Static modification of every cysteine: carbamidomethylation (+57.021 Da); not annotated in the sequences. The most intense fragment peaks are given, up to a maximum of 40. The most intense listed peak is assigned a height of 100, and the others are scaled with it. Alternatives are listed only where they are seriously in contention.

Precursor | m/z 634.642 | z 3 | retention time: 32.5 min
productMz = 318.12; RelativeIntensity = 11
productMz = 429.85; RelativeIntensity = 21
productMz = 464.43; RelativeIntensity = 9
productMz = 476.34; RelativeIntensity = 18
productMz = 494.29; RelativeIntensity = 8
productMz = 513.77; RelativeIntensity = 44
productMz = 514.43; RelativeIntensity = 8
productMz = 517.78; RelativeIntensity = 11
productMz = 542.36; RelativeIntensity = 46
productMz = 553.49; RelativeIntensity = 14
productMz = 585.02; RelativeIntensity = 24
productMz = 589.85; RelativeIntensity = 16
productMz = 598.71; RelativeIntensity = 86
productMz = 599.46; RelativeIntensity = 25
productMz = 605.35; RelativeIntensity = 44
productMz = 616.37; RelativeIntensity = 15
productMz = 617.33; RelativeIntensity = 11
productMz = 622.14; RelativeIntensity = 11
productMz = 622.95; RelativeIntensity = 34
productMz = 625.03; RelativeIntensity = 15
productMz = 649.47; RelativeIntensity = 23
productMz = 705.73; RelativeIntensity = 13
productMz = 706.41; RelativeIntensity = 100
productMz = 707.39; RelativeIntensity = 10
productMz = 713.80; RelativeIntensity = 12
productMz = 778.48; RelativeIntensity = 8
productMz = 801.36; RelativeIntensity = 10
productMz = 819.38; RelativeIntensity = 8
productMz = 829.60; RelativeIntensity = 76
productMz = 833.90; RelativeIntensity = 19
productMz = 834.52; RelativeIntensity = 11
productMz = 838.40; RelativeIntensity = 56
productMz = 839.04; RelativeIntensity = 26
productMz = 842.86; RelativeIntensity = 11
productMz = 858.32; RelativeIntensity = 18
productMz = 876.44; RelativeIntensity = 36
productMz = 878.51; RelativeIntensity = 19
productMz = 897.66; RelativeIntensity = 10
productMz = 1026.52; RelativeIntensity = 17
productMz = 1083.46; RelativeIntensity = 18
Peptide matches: {"LIYSHDPAEGLTEEEAK": "99%"}
Mods: none | Elemental formula: C83H128N20O31 | Theoretical neutral mass: 1900.9054 Da | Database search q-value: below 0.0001 | Measured neutral mass: 1900.904 Da | Residues the ladder does not order: Y3-E9
Fragment ions:
476.34 → y4
605.35 → y5
706.41 → y6
819.38 → y7
876.44 → y8
838.40 → y15^2
1026.52 → b9
513.77 → b9^2
1083.46 → b10
542.36 → b10^2
598.71 → b11^2
649.47 → b12^2
778.48 → b14^2
842.86 → b15^2
878.51 → b16^2
801.36 → y7-H2O
429.85 → y8-H2O^2
494.29 → y9-H2O^2
829.60 → y15-H2O^2
589.85 → b11-H2O^2
833.90 → b15-H2O^2
713.80 → b13^2 or y13^2
707.39 → y6 isotope

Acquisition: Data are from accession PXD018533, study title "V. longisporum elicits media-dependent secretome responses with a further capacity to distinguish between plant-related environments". The origin of the sample is Verticillium longisporum. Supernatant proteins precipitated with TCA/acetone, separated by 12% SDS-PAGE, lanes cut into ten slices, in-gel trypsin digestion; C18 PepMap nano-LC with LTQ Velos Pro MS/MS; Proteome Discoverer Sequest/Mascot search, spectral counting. Sample details: strain: Vl43; material: culture supernatant (exoproteome); medium: simulated xylem medium; time: 4 days in test medium after 4 days pre-culture. Enzymatic digestion was performed using trypsin. Spectra were acquired by CID fragmentation; the instrument was LTQ Orbitrap Velos. MS2 resolution: low (0.5 m/z tolerance).